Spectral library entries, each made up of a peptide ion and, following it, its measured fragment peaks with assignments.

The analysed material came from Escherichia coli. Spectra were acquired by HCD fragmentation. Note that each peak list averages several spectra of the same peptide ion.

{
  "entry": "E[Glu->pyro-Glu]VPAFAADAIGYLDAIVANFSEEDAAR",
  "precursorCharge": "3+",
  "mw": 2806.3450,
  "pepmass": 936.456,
  "Mz": [197.130,211.145,212.104,213.088,213.124,215.140,217.135,226.119,227.103,229.119,229.156,230.115,231.097,244.095,244.130,245.113,246.156,263.140,284.126,288.172,308.161,309.255,316.166,317.195,326.208,327.208,337.224,342.181,344.183,351.203,357.178,360.194,365.219,379.199,383.230,387.204,392.183,412.209,413.203,422.339,428.216,432.222,449.203,489.241,498.271,525.298,526.267,527.277,561.263,573.266,574.276,583.328,597.306,638.351,644.307,668.344,690.308,757.389,777.336,814.415,827.433,854.408,918.670,924.407,926.490,977.474,1018.612,1032.604,1038.450,1092.465,1109.489,1118.685,1191.538,1208.560,1276.618,1321.641,1392.681,1507.703,1620.790,1840.880,1841.857],
  "int": [10,16,10,8,10,23,11,12,18,12,52,18,7,9,47,59,9,14,9,29,49,13,17,26,32,12,11,8,30,12,9,32,12,72,14,15,8,24,26,10,13,10,12,12,18,9,53,23,13,31,10,34,38,14,18,11,15,17,50,15,12,14,12,30,15,15,14,17,67,13,100,10,13,95,14,26,13,27,12,13,12],
  "ann": ["internal-VP","","","","","","","","","internal-LD","","","","","","","y2","","","","b3","","internal-PAF","y3","","","","","","a4","internal-DAIG","","","b4","","internal-PAFA","internal-YLD","","","","","y4","internal-GYLD","","a5","","b5","b5+i","y5","internal-PAFAAD","internal-PAFAAD+i","","b6","","","b7","y6","","y7","","","b9","","y8","","y18(2+)","","","y9","y10-NH3","y10","","y11-NH3","y11","","y12","y13","y14","y15","y17","y17+i"]
}
Confidence: 99%

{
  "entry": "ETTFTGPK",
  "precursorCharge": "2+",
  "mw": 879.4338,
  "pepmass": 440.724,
  "Mz": [110.071,115.087,120.081,127.086,129.102,130.086,136.075,140.070,143.118,147.112,155.081,157.097,158.081,167.081,172.116,173.129,175.119,185.092,187.107,195.076,203.102,203.119,213.086,217.137,221.128,226.119,226.154,231.096,244.165,245.132,250.119,262.139,268.129,278.113,296.123,301.186,314.134,316.673,325.678,341.218,358.193,397.186,402.234,413.707,433.207,488.235,531.291,549.302,589.294,632.343,650.349,748.361,751.397],
  "int": [34,4,87,6,61,21,20,40,3,33,10,9,7,9,7,10,27,39,28,15,15,4,19,31,24,5,9,5,40,14,6,8,8,4,13,73,4,17,9,8,17,12,100,13,4,21,9,65,4,9,66,9,7],
  "ann": ["","","imm(F)","internal-GP-CO","y1-H2O","y1-NH3","","","","y1","internal-GP","","","","","","","","","","a2","","b2-H2O","","","","y2-H2O","b2","y2","","","","","","","y3","b3-H2O","y6-H2O(2+)","y6(2+)","","","","y4","","","","y5-H2O","y5","","y6-H2O","y6","","y7"]
}
Confidence: 99%

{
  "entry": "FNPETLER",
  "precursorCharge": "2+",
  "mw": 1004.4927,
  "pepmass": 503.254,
  "Mz": [70.029,70.066,72.081,79.697,79.702,79.717,82.708,84.045,84.081,86.097,87.056,101.071,102.055,104.053,110.072,112.087,115.087,120.081,124.486,124.494,124.504,124.513,124.524,124.529,124.534,124.542,124.549,124.554,124.562,124.573,124.582,129.102,130.086,133.043,136.076,143.118,147.113,149.045,158.092,165.102,167.055,173.128,175.086,175.119,183.113,185.165,189.102,199.107,200.102,201.123,203.081,215.139,217.097,227.102,228.065,230.077,234.123,240.134,243.133,245.092,258.144,262.118,276.155,281.051,287.134,299.061,301.783,304.161,310.139,312.154,328.150,342.145,363.692,372.697,412.692,415.036,417.245,423.223,441.234,498.154,518.293,570.276,629.324,647.335,726.376,727.362,744.388,806.434],
  "int": [1,45,6,1,2,2,2,3,4,73,2,2,3,1,6,1,2,100,4,4,4,5,5,2,5,8,3,6,9,4,3,5,3,2,9,3,7,1,2,1,2,14,7,22,3,1,1,13,2,9,3,2,38,13,4,1,9,1,2,23,4,21,5,1,2,4,8,5,1,2,4,1,3,17,1,2,5,5,1,2,28,2,4,18,1,2,51,4],
  "ann": ["","imm(P)","","","","","","imm(E-H2O)","","imm(L/I)","imm(N)","","imm(E)","","","imm(R-NH3)","","imm(F)","","","","","","","","","","","","","","","","","","","","","y1-NH3","","","","","y1","","","","internal-PE-CO","","","","internal-TL","","internal-PE","","","a2","","internal-LE","b2-NH3","","b2","","","y2-NH3","","","y2","internal-PET-H2O","","internal-PET","b3-NH3","y6-H2O(2+)","y6(2+)","","","y3","","internal-PETL","","y4","internal-PETLE","y5-H2O","y5","y6-H2O","y6-NH3","y6",""]
}
Confidence: 99%